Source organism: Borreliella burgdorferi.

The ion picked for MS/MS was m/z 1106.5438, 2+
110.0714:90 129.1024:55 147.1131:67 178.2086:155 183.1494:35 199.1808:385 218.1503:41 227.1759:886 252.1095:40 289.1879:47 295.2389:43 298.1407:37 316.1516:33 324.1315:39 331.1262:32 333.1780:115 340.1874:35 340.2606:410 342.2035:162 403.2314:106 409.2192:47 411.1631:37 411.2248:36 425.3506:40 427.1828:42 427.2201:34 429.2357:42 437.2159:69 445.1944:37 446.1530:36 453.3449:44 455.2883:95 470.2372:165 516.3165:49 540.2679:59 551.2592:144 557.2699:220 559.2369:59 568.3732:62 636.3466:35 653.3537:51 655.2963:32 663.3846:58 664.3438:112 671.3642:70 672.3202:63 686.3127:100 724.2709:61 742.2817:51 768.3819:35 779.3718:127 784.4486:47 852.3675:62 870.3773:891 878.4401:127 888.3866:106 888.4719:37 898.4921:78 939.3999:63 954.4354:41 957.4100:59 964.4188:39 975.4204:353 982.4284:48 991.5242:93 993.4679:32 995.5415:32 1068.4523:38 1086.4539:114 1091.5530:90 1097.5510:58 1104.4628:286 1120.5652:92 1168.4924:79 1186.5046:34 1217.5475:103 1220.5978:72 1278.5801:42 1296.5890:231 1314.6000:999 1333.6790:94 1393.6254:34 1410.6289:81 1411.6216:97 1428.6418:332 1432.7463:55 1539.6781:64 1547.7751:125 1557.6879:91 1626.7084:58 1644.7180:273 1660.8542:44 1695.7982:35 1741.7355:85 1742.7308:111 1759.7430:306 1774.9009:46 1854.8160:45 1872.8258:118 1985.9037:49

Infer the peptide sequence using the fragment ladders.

Precursor: m/z 1106.5438; charge: 2+; neutral mass: 2211.073 Da.

y ions in order from the C-terminus, measured from water plus a proton (19.018):
y1 147.1131: +128.0953 = K
y? 333.1780: +186.0649 = tentatively W, or A + D, or E + G, order unknown
y? 470.2372: +137.0592 = H
y? 557.2699: +87.0327 = S
y? 686.3127: +129.0428 = E
y? 888.3866: +202.0739 = tentatively A + M, or D + S, order unknown
y? 975.4204: +87.0338 = S
y? 1104.4628: +129.0424 = E
y? 1217.5475: +113.0847 = L/I
y? 1314.6000: +97.0525 = P
y? 1428.6418: +114.0418 = N
y? 1557.6879: +129.0461 = E
y? 1644.7180: +87.0301 = S
y? 1759.7430: +115.0250 = D
y? 1872.8258: +113.0828 = L/I
y? 1985.9037: +113.0779 = L/I
Difference between MH+ and the last y ion: 226.18 = a gap consistent with L/I + L/I

b series read N-terminus first; origin at a proton (1.007):
b2 227.1759: +226.1686 = a gap consistent with L/I + L/I
b3 340.2606: +113.0847 = L/I
b4 453.3449: +113.0843 = L/I
b5 568.3732: +115.0283 = D
b7 784.4486: +216.0754 = tentatively D + T, or E + S, order unknown
b8 898.4921: +114.0435 = N
b9 995.5415: +97.0494 = P

Sequence with mass gaps: [226.1686]LLDSENPLES[202.0739]ESH[186.0649]K. Each L may be isoleucine.

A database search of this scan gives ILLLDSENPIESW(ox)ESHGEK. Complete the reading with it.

- IL: calculated 226.168, observed 226.1686
- W(ox): calculated 202.074, observed 202.0739
- GE: calculated 186.064, observed 186.0649
The peptide's calculated mass is 2211.070 Da.

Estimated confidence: 99%
Assigned peaks: 110.07 is Imm-H | 129.10 is y1-H2O | 147.11 is y1 | 199.18 is a2 | 227.18 is b2 | 316.15 is y3-NH3 | 324.13 is int(HGE) | 331.13 is int(SEN) | 333.18 is y3 | 340.19 is int(PIE) | 340.26 is b3 | 342.20 is int(LLD) | 411.16 is int(ESHG) | 425.35 is a4 | 427.22 is int(PIES) | 429.24 is int(LLDS) | 445.19 is int(LDSE) | 446.15 is int(DSEN) | 453.34 is b4 | 455.29 is int(LLLD) | 470.24 is y4 | 557.27 is y5 | 568.37 is b5 | 686.31 is y6 | 784.45 is b7 | 870.38 is y7-H2O | 888.39 is y7 | 898.49 is b8 | 957.41 is y8-H2O | 975.42 is y8 | 993.47 is y17 2+ | 995.54 is b9 | 1086.45 is y9-H2O | 1104.46 is y9 | 1217.55 is y10 | 1296.59 is y11-H2O | 1314.60 is y11 | 1410.63 is y12-H2O | 1411.62 is y12-NH3 | 1428.64 is y12 | 1539.68 is y13-H2O | 1557.69 is y13 | 1626.71 is y14-H2O | 1644.72 is y14 | 1741.74 is y15-H2O | 1742.73 is y15-NH3 | 1759.74 is y15 | 1854.82 is y16-H2O | 1872.83 is y16 | 1985.90 is y17